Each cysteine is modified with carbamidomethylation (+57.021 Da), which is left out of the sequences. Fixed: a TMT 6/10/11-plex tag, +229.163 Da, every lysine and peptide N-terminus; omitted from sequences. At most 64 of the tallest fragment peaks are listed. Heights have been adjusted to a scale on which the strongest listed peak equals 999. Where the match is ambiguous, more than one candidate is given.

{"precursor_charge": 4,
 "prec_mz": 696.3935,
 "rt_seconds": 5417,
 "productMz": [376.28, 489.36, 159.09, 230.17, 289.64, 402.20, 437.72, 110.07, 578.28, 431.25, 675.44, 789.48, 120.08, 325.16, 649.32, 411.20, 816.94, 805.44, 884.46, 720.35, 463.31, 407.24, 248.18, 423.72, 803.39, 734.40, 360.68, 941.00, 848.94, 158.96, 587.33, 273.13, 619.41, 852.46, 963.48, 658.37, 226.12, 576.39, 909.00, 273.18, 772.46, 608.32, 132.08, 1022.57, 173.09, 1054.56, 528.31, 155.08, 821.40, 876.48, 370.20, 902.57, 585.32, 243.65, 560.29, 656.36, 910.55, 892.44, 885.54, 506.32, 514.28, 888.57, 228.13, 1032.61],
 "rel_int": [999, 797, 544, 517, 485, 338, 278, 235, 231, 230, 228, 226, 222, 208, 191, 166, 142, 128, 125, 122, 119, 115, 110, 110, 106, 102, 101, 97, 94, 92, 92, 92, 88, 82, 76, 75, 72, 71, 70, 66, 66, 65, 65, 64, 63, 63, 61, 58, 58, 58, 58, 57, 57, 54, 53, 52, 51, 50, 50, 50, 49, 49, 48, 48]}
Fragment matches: y1 +K = 376.28, y2 +L = 489.36, y3 +W = 675.44, y4 +N = 789.48, y5 +L = 902.57, y11++ = 910.55, b2 +SN = 431.25, b3 +M[Oxidation] = 578.28, b4 +A = 649.32, b5 +A = 720.35, b6 +T = 821.40, b7 +A = 892.44, b8 +A = 963.48, b12++ = 848.94, b13++ +A = 884.46, b14++ +L = 941.00, b16++ +LN = 1054.56, y4-NH3 = 772.46, y5-NH3 = 885.54, b3-CH4SO = 514.28, b4-CH4SO = 585.32, b5-CH4SO = 656.36, b6-H2O = 803.39, internal AT-H2O = 155.08, internal AT = 173.09, internal LN = 228.13, internal NKD = 587.33, internal NKDA = 658.37, internal FNKD = 734.40, F immonium = 120.08, W immonium = 159.09, cleaved tag = 230.17
Interpretation: SNM[Oxidation]AATAAFNKDALLNWLK
Confidence: 99%
Modified residues: oxidation on M3; Theoretical neutral mass: 2781.5456 Da; Cleavages seen: 14 of 18; Precursor neutral mass: 2781.545 Da

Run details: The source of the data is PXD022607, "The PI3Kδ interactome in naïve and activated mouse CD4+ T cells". Source organism: Mus musculus. Experimental condition: material: CD4+ T cell blasts; extract: streptavidin affinity purification; mixed: p110δ-AviTag vs control pull-down, unstimulated vs TCR-stimulated. Enzyme used for proteolysis: trypsin. The spectra come from Q Exactive Plus, and fragmentation was by HCD.